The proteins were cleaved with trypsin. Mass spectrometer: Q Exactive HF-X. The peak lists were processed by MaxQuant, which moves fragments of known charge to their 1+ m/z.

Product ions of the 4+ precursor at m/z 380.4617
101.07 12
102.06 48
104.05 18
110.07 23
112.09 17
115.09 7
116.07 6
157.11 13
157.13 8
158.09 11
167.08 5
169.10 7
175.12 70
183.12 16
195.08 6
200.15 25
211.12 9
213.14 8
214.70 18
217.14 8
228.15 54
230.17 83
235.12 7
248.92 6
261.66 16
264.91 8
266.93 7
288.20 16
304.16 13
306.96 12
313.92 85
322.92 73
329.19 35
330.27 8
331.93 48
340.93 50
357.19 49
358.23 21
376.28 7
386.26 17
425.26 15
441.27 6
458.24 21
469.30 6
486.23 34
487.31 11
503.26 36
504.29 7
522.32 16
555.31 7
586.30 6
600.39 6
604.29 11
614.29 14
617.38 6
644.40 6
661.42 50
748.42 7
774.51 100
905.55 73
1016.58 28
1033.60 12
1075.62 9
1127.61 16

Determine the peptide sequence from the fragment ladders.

A neutral mass of 1517.818 Da follows from the precursor at m/z 380.4617 with charge 4+.

Beginning at water plus a proton (19.018), read the y ions from the C-terminus:
y1 175.12: +156.10 = R
y2 304.16: +129.04 = E
y3 661.42: +357.26 = K(+229.16)
y4 774.51: +113.09 = L/I
y5 905.55: +131.04 = M
y6 1033.60: +128.05 = Q
Interval from the last y ion to the full peptide (MH+): 485.22 = residues left unassigned

With a proton (1.007) as the starting point, the b ladder from the N-terminus reads:
b2 228.15: +227.14 = a gap that may be A + R, or L/I + N, or Q + V (this step gives no order)
b3 357.19: +129.04 = E
b4 486.23: +129.04 = E
b5 614.29: +128.06 = Q

Partial sequence: {227.14}EEQMLK(+229.16)ER. Each L may be isoleucine.

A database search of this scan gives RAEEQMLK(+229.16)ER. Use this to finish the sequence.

RA weighs 227.138, for the gap of 227.14.
Whole peptide: calculated 1517.819 Da, measured 1517.818.

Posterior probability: 99%
Ions assigned: 774.51 y4, 230.17 intact tag, 905.55 y5, 175.12 y1, 228.15 b2, 661.42 y3, 357.19 b3, 102.06 imm. E, 329.19 a3, 486.23 b4, 1016.58 y6-NH3, 200.15 a2, 458.24 a4, 104.05 imm. M, 112.09 imm. R-NH3, 614.29 b5, 157.11 y1-H2O, 304.16 y2, 101.07 imm. Q, 1033.60 y6, 158.09 y1-NH3, 487.31 int. K(+229.16)E, 211.12 b2-NH3, 644.40 y3-NH3, 600.39 int. LK(+229.16)E, 586.30 a5, 469.30 int. K(+229.16)E-H2O